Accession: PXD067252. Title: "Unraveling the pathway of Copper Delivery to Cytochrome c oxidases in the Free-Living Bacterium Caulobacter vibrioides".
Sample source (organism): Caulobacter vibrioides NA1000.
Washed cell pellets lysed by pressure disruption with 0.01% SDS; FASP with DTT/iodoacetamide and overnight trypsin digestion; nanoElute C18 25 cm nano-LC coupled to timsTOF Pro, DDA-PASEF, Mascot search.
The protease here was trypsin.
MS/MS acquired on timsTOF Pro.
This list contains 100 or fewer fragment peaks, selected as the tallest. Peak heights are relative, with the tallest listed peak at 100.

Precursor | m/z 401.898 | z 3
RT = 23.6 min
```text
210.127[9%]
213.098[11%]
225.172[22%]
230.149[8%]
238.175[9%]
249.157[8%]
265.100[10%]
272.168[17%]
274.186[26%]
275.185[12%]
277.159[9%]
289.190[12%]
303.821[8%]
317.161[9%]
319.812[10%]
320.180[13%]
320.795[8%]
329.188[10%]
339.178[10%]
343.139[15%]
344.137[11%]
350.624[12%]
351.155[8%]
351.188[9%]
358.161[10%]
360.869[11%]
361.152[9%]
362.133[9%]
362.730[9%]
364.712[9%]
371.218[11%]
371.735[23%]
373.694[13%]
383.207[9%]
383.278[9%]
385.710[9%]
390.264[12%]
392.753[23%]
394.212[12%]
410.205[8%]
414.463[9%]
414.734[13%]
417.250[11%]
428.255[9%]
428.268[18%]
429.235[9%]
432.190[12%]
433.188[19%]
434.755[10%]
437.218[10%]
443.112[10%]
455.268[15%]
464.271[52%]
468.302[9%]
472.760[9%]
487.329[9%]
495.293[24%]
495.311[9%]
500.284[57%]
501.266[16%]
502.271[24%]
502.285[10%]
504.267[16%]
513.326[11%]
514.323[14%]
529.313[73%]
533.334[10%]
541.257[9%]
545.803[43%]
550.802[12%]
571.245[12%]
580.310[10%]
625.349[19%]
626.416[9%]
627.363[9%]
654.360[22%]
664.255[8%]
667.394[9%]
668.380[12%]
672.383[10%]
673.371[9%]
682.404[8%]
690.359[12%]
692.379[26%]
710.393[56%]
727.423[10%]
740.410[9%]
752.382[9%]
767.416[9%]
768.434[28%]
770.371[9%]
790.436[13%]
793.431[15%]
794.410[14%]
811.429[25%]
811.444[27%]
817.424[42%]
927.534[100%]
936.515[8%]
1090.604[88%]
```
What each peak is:
  249.157 a2
  274.186 y2
  277.159 b2
  320.180 y5-NH3 2+
  414.734 y7 2+
  455.268 y8-H2O 2+
  464.271 y8 2+
  500.284 y4
  545.803 y9 2+
  710.393 y6-NH3
  727.423 y6
  811.444 y7-NH3
  927.534 y8
  1090.604 y9
Proposed sequence: LYVTARPEVR
ID confidence: secure, 99%
Alternative assignments: none found
PTMs: none
Chemical formula: C54H90N16O15
Share of listed intensity explained: 31%
Precursor neutral mass: 1202.672 Da
Order not fixed by the main ion series: A5-R6, P7-E8, V9-R10